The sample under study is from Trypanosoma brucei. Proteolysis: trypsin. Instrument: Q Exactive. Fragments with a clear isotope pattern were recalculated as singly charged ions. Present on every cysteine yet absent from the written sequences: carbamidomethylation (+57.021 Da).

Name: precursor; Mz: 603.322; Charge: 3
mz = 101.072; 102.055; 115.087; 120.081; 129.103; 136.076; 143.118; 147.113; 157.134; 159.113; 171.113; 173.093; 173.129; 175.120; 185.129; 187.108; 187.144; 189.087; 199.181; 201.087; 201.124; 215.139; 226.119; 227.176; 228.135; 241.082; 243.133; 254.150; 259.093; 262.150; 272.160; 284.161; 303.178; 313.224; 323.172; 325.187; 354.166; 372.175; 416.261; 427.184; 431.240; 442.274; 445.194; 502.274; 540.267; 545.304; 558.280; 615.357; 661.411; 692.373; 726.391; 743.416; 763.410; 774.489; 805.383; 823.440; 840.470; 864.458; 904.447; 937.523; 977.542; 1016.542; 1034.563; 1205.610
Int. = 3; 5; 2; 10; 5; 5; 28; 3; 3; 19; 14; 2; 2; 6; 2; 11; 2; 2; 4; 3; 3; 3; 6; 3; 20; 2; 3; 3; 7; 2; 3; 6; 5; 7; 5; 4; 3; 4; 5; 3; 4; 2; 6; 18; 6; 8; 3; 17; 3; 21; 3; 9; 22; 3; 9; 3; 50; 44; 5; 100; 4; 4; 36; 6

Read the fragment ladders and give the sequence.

Given a precursor m/z of 603.322 and a charge of 3+, the neutral mass equals 1806.944 Da.

From a start of water plus a proton (19.018), the y ions read from the C-terminal end:
y1 175.120: +156.102 = R
y2 303.178: +128.058 = Q
y3 431.240: +128.062 = Q
y4 502.274: +71.034 = A
y5 615.357: +113.083 = L/I
y6 743.416: +128.059 = Q
y7 840.470: +97.054 = P
y8 937.523: +97.053 = P
From the final y ion to the full peptide (MH+): 870.43 = unidentified residues

b series (read from the N-terminus; start 1.007, a proton):
b2 187.108: +186.101 = a gap that could be S + V
b4 445.194: +258.086 = possibly E + E
b5 558.280: +113.086 = L/I

From b 558.280, y 937.523 and the neutral mass: 313.16 = unidentified residues

Putting the steps together: [186.101 Da][258.086 Da]L[313.16 Da]PPQLAQQR. This is not a full sequence. L = Leu or Ile.

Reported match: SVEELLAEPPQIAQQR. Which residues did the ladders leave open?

SV accounts for the 186.101 gap (calc. 186.100).
EE accounts for the 258.086 gap (calc. 258.085).
LAE accounts for the 313.16 gap (calc. 313.164).
Peptide mass: 1806.948 Da (calculated).

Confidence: 99%
Fragment ions: 101.072 is imm. Q; 102.055 is imm. E; 157.134 is int LA-CO; 159.113 is a2; 173.093 is int AE-CO; 175.120 is y1; 185.129 is int LA; 187.108 is b2; 199.181 is int LL-CO; 201.087 is int AE; 215.139 is int EL-CO; 226.119 is int PQ; 227.176 is int LL; 241.082 is int EE-H2O; 243.133 is int EL; 259.093 is int EE; 303.178 is y2; 323.172 is int PPQ; 354.166 is int EEL-H2O; 372.175 is int EEL; 427.184 is b4-H2O; 431.240 is y3; 445.194 is b4; 502.274 is y4; 540.267 is b5-H2O; 558.280 is b5; 615.357 is y5; 726.391 is y6-NH3; 743.416 is y6; 823.440 is y7-NH3; 840.470 is y7; 937.523 is y8